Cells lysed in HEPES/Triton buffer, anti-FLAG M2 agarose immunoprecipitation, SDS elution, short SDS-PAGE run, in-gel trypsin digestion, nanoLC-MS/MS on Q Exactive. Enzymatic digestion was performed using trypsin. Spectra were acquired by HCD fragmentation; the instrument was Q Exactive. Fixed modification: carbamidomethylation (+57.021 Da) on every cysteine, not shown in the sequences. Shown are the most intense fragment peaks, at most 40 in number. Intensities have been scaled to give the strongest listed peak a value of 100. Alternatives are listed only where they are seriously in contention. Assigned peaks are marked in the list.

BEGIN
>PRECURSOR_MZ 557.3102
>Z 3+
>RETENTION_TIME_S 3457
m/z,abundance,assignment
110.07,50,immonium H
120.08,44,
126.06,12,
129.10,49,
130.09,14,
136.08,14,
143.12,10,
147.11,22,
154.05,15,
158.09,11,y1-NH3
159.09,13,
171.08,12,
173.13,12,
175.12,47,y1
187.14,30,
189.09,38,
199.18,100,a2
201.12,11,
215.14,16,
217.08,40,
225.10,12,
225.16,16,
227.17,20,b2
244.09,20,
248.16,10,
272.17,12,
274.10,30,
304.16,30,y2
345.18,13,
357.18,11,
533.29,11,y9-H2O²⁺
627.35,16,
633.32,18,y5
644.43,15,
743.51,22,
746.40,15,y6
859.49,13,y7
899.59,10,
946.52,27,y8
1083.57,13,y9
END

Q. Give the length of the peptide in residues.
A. Peptide length = 15 residues.

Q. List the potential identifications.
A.
  LLSSSVHSLLSLEER - 0.99

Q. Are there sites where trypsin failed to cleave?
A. No, none.

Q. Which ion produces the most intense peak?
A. m/z 199.18 is labelled a2, which refers to the first 2 residues (LL), charge 1+, minus CO.

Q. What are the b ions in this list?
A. b2.

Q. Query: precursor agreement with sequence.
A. The theoretical value, m/z 557.3088, yields a relative error of +2.5 ppm.